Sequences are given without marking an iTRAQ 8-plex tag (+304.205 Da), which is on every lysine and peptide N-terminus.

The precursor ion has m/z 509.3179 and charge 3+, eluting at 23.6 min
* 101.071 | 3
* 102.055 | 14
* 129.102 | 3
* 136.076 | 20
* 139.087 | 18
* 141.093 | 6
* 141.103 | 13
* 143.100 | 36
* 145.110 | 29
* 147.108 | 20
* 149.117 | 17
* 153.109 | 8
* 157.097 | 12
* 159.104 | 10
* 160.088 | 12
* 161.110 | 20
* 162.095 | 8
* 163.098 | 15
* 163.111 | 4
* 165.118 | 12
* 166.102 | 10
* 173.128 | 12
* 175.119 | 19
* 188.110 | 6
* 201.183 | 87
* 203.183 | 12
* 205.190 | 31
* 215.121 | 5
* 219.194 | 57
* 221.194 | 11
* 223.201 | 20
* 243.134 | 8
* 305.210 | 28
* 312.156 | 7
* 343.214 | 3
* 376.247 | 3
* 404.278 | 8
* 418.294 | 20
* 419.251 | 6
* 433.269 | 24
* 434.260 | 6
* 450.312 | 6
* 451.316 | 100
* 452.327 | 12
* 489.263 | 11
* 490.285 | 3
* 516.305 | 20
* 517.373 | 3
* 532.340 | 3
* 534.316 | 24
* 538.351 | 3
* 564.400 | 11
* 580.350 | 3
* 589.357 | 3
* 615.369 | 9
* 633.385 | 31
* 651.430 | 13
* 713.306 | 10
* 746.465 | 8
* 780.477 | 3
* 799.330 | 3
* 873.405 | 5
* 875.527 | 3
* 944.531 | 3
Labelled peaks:
- 451.316: y1 +K
- 564.400: y2 +I
- 651.430: y3 +S
- 780.477: y4 +E
- 433.269: b1 +Q
- 534.316: b2 +T
- 633.385: b3 +V
- 746.465: b4 +L
- 516.305: b2-18
- 615.369: b3-18
- 944.531: b6-18
- 101.071: imm Q
- 102.055: imm E
- 305.210: whole tag
Possible identities:
* QTVLESIK - 99%
Modifications: only the fixed ones | Calculated monoisotopic mass: 1524.9337 Da | Mass error: -1.2 ppm | Explained intensity: 31% | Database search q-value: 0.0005 | Measured neutral mass: 1524.932 Da

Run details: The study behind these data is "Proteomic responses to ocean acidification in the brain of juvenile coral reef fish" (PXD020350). The sample was prepared from Acanthochromis polyacanthus. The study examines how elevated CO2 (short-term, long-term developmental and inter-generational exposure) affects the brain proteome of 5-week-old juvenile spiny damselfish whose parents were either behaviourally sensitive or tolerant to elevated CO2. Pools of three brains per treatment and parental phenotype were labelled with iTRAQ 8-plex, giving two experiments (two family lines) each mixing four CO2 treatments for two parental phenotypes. Recorded for this sample: material: whole brain; time: juvenile, 5 weeks old; extract: protein, tryptic peptides, SCX fractionated; mixed channels: control and elevated CO2 (short-term, long-term, inter-generational) for sensitive and tolerant parental phenotypes. Digestion enzyme: trypsin. The experiment used Q Exactive HF as its mass spectrometer.